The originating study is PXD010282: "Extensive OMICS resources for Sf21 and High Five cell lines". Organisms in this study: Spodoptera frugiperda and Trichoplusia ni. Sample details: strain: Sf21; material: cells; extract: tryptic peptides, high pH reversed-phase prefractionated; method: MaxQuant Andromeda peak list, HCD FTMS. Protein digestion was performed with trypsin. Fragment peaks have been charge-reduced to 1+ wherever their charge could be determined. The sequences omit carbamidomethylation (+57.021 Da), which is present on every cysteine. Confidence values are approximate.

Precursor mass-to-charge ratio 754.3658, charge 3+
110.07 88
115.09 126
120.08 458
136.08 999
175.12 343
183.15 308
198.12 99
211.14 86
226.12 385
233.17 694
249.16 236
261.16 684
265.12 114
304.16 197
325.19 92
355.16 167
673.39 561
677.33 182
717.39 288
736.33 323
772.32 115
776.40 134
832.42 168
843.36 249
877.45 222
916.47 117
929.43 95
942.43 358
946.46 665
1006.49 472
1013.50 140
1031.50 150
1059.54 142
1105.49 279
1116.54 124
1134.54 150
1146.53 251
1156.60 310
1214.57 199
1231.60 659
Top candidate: YEAGDHVAVYPINDSNLVER (confident, 99%)
Monoisotopic mass: 2260.0760 Da; Precursor error: -0.2 ppm; Explained intensity: 39%; Cleavages seen: 10 of 19; Stretches of unproven order: Y1-V7, S15-V18
Peak assignments:
110.07 88 Imm-H
115.09 126 n/a
120.08 458 n/a
136.08 999 Imm-Y
175.12 343 y1+
183.15 308 n/a
198.12 99 n/a
211.14 86 n/a
226.12 385 n/a
233.17 694 n/a
249.16 236 n/a
261.16 684 n/a
265.12 114 a2+
304.16 197 y2+
325.19 92 PIN internal
355.16 167 n/a
673.39 561 n/a
677.33 182 n/a
717.39 288 y6+
736.33 323 n/a
772.32 115 b7+
776.40 134 n/a
832.42 168 y7+
843.36 249 b8+
877.45 222 n/a
916.47 117 n/a
929.43 95 y8-NH3+
942.43 358 b9+
946.46 665 y8+
1006.49 472 n/a
1013.50 140 n/a
1031.50 150 n/a
1059.54 142 y9+
1105.49 279 b10+
1116.54 124 n/a
1134.54 150 n/a
1146.53 251 n/a
1156.60 310 y10+
1214.57 199 n/a
1231.60 659 n/a